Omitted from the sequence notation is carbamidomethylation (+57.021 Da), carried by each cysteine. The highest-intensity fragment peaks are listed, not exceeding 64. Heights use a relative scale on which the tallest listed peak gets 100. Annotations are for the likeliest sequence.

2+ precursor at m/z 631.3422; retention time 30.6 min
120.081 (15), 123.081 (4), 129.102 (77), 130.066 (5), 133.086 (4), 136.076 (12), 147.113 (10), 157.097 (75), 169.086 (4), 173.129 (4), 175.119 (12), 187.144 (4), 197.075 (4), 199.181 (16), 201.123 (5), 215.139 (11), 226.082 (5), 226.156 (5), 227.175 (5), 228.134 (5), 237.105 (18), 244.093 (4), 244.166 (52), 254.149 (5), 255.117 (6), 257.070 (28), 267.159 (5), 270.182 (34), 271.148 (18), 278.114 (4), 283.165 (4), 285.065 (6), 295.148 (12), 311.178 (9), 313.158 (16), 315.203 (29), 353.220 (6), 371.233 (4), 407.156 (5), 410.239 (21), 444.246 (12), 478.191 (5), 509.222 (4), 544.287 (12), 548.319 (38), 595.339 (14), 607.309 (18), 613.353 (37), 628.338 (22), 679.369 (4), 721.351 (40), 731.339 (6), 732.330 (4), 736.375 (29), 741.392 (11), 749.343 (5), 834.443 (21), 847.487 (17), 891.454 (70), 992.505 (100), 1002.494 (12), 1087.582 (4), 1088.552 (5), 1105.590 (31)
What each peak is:
* 147.113 = y1
* 244.166 = y2
* 315.203 = y3
* 444.246 = y4
* 607.309 = y5
* 721.351 = y6
* 834.443 = y7
* 891.454 = y8
* 992.505 = y9
* 1105.590 = y10
* 157.097 = b1
* 270.182 = b2
* 371.233 = b3
* 226.156 = y2-H2O
* 1087.582 = y10-H2O
* 544.287 = y10-H2O++
* 353.220 = b3-H2O
* 410.239 = b4-H2O
* 129.102 = a1
* 187.144 = int(LT-CO)
* 215.139 = int(LT)
* 228.134 = int(LN)
* 278.114 = int(NY)
* 407.156 = int(NYE)
* 478.191 = int(NYEA)
* 136.076 = Imm-Y
Proposed sequence: [+43.0058]-ILTGLNYEAPK (confidence 99%)
Molecular formula: C57H92N14O18 | Calculated mass: 1260.6714 Da | Matched intensity: 61% | Protein's organism: Homo sapiens | Observed mass: 1260.670 Da

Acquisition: The sample was sourced from Homo sapiens. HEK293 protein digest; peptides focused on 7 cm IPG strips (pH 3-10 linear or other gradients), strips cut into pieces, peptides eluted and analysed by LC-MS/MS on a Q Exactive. The sample: run type: fraction series; strain: HEK293; material: cells; fraction: 04. Cleaved with trypsin. Fragmentation = HCD.